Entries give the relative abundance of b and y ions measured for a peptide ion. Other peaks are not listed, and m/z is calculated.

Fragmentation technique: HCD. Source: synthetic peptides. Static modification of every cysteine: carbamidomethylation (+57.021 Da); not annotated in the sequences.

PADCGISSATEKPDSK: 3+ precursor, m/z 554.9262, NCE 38
147.11 [3857] [y1]
169.10 [5771] [b2]
234.14 [9999] [y2]
284.12 [5156] [b3]
349.17 [644] [y3]
402.71 [803] [y7(2+)]
444.15 [677] [b4]
446.22 [8842] [y4]
481.74 [710] [y9(2+)]
501.18 [5898] [b5]
525.26 [873] [y10(2+)]
574.32 [2951] [y5]
614.26 [2416] [b6]
701.29 [676] [b7]
703.36 [1578] [y6]
804.41 [3320] [y7]
875.45 [2207] [y8]
962.48 [2073] [y9]
1049.51 [2673] [y10]

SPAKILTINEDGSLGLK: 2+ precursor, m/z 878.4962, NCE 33
147.11 [1500] [y1]
185.09 [4113] [b2]
256.13 [4470] [b3]
260.20 [793] [y2]
317.22 [2272] [y3]
384.22 [5995] [b4]
430.30 [1666] [y4]
497.31 [8193] [b5]
517.33 [804] [y5]
574.36 [4462] [y6]
610.39 [3247] [b6]
689.38 [1462] [y7]
711.44 [1348] [b7]
750.94 [1311] [y14(2+)]
818.43 [995] [y8]
824.52 [890] [b8]
834.98 [275] [y16(2+)]
932.47 [4943] [y9]
1045.55 [3508] [y10]
1146.60 [7104] [y11]
1182.64 [200] [b11]
1239.66 [216] [b12]
1259.68 [9999] [y12]
1372.77 [4650] [y13]
1500.86 [580] [y14]
1571.90 [536] [y15]

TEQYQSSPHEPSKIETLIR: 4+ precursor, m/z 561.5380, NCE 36
175.12 [3957] [y1]
231.10 [5336] [b2]
288.20 [1433] [y2]
359.16 [1011] [b3]
401.29 [1148] [y3]
441.59 [804] [y11(3+)]
473.94 [955] [y12(3+)]
502.33 [4751] [y4]
528.82 [2715] [y9(2+)]
631.38 [6957] [y5]
661.88 [1669] [y11(2+)]
710.40 [4995] [y12(2+)]
744.46 [4689] [y6]
753.92 [767] [y13(2+)]
797.43 [3549] [y14(2+)]
861.46 [2040] [y15(2+)]
959.59 [1310] [y8]
1056.64 [9999] [y9]
1185.68 [2289] [y10]

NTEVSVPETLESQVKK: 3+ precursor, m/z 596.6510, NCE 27
147.11 [553] [y1]
216.10 [3152] [b2]
275.21 [284] [y2]
295.19 [41] [y5(2+)]
345.14 [834] [b3]
359.71 [56] [y6(2+)]
374.28 [113] [y3]
416.25 [206] [y7(2+)]
444.21 [311] [b4]
466.77 [400] [y8(2+)]
502.33 [67] [y4]
531.24 [60] [b5]
531.30 [89] [y9(2+)]
579.82 [9999] [y10(2+)]
589.37 [806] [y5]
629.36 [1384] [y11(2+)]
630.31 [52] [b6]
672.87 [3112] [y12(2+)]
718.41 [867] [y6]
722.41 [3159] [y13(2+)]
786.93 [2298] [y14(2+)]
821.42 [115] [b15(2+)]
831.49 [485] [y7]
837.45 [204] [y15(2+)]
932.54 [597] [y8]
1061.58 [203] [y9]
1158.64 [3303] [y10]
1257.70 [73] [y11]
1344.74 [129] [y12]

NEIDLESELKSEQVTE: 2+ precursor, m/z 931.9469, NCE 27
148.06 [1086] [y1]
244.09 [8861] [b2]
249.11 [9999] [y2]
348.18 [1693] [y3]
357.18 [5712] [b3]
472.20 [5737] [b4]
476.24 [1074] [y4]
585.29 [2595] [b5]
586.30 [681] [b10(2+)]
605.28 [87] [y5]
629.81 [296] [b11(2+)]
692.31 [459] [y6]
694.33 [794] [b12(2+)]
714.33 [2447] [b6]
758.36 [3664] [b13(2+)]
801.36 [976] [b7]
807.90 [2369] [b14(2+)]
810.40 [319] [y14(2+)]
820.40 [3527] [y7]
858.42 [2113] [b15(2+)]
930.41 [1673] [b8]
933.49 [2802] [y8]
1043.49 [2058] [b9]
1062.53 [1294] [y9]
1149.56 [4565] [y10]
1171.58 [479] [b10]
1258.62 [1291] [b11]
1278.61 [3249] [y11]
1387.66 [1379] [b12]
1391.69 [1363] [y12]
1506.72 [2296] [y13]
1515.72 [1546] [b13]
1614.79 [1352] [b14]
1619.80 [449] [y14]

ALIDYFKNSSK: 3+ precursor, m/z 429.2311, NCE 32
147.11 [2683] [y1]
185.13 [5869] [b2]
234.14 [1820] [y2]
282.16 [98] [y5(2+)]
298.21 [55] [b3]
321.18 [2452] [y3]
355.70 [1844] [y6(2+)]
413.24 [115] [b4]
435.22 [6830] [y4]
437.23 [9081] [y7(2+)]
494.74 [9999] [y8(2+)]
551.28 [6445] [y9(2+)]
563.31 [7782] [y5]
607.82 [732] [y10(2+)]
710.38 [9110] [y6]
873.45 [5600] [y7]
988.47 [7714] [y8]
1101.56 [293] [y9]

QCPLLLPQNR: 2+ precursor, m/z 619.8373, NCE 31
175.12 [504] [y1]
289.10 [1980] [b2]
289.16 [72] [y2]
386.15 [120] [b3]
417.22 [122] [y3]
475.79 [679] [y8(2+)]
499.23 [101] [b4]
514.27 [4912] [y4]
555.81 [142] [y9(2+)]
612.32 [57] [b5]
627.36 [2678] [y5]
740.44 [2330] [y6]
853.53 [726] [y7]
950.58 [9999] [y8]
1110.61 [42] [y9]

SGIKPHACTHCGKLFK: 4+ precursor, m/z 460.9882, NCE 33
145.06 [2374] [b2]
147.11 [4067] [y1]
294.18 [2685] [y2]
310.68 [2844] [b6(2+)]
376.71 [1793] [y6(2+)]
453.55 [1396] [y11(3+)]
478.90 [1466] [b13(3+)]
485.90 [3537] [y12(3+)]
495.76 [1258] [y8(2+)]
516.59 [1833] [b14(3+)]
528.60 [2593] [y13(3+)]
545.27 [1152] [b10(2+)]
585.30 [2971] [y15(3+)]
592.38 [2406] [y5]
611.30 [4521] [y10(2+)]
679.83 [2942] [y11(2+)]
728.35 [9999] [y12(2+)]
752.41 [2571] [y6]

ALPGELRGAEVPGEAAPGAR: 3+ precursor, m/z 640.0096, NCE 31
175.12 [1016] [y1]
185.13 [1459] [b2]
200.62 [732] [y4(2+)]
303.18 [251] [y3]
400.23 [3078] [y4]
413.21 [9574] [y9(2+)]
462.75 [400] [y10(2+)]
471.27 [1501] [y5]
542.30 [2561] [y6]
591.30 [373] [y13(2+)]
671.35 [1125] [y7]
725.89 [616] [y15(2+)]
728.37 [3476] [y8]
790.41 [441] [y16(2+)]
818.92 [1406] [y17(2+)]
825.42 [5790] [y9]
867.45 [9999] [y18(2+)]
994.53 [1734] [b10]
1093.60 [1664] [b11]

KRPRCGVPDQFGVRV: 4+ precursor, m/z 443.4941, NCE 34
118.09 [189] [y1]
215.64 [71] [y4(2+)]
252.47 [44] [b6(3+)]
269.68 [29] [b4(2+)]
274.19 [809] [y2]
285.20 [252] [b2]
285.50 [191] [b7(3+)]
289.18 [244] [y5(2+)]
317.85 [139] [b8(3+)]
356.19 [170] [b9(3+)]
373.26 [888] [y3]
378.21 [799] [b6(2+)]
410.72 [45] [y7(2+)]
427.74 [4704] [b7(2+)]
430.28 [8549] [y4]
476.27 [211] [b8(2+)]
533.78 [9999] [b9(2+)]
538.36 [39] [b4]
577.35 [2995] [y5]
597.81 [3266] [b10(2+)]
699.86 [45] [b12(2+)]
705.40 [142] [y6]
755.41 [32] [b6]
820.43 [58] [y7]

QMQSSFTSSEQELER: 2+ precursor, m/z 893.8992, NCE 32
175.12 [4719] [y1]
260.11 [3091] [b2]
304.16 [1189] [y2]
388.16 [1814] [b3]
417.25 [1792] [y3]
546.29 [1268] [y4]
803.39 [1587] [y6]
890.42 [4399] [y7]
977.45 [7514] [y8]
1078.50 [9999] [y9]
1225.57 [5781] [y10]
1312.60 [4978] [y11]
1399.63 [7197] [y12]
1527.69 [3139] [y13]

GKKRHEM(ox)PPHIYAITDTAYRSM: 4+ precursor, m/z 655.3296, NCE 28
150.06 [484] [y1]
186.12 [327] [b2]
237.09 [378] [y2]
278.63 [261] [y4(2+)]
314.15 [273] [y5(2+)]
364.67 [581] [y6(2+)]
393.19 [674] [y3]
405.55 [955] [b10(3+)]
442.23 [187] [b7(2+)]
443.24 [1960] [b11(3+)]
472.71 [510] [y8(2+)]
497.59 [4648] [b12(3+)]
521.27 [9999] [b13(3+)]
556.25 [5327] [y4]
558.97 [1438] [b14(3+)]
592.65 [1958] [b15(3+)]
607.81 [4782] [b10(2+)]
627.29 [4897] [y5]
628.30 [1222] [y16(3+)]
630.99 [3105] [b16(3+)]
664.36 [2296] [b11(2+)]
664.68 [1512] [b17(3+)]
688.35 [226] [b18(3+)]
728.34 [3596] [y6]
745.89 [1561] [b12(2+)]
781.41 [5327] [b13(2+)]
794.74 [274] [b20(3+)]
823.75 [274] [b21(3+)]
837.95 [4834] [b14(2+)]
843.37 [4250] [y7]
888.47 [1005] [b15(2+)]
944.41 [3982] [y8]
945.99 [2282] [b16(2+)]
996.51 [346] [b17(2+)]
1057.50 [740] [y9]
1128.54 [838] [y10]
1291.60 [209] [y11]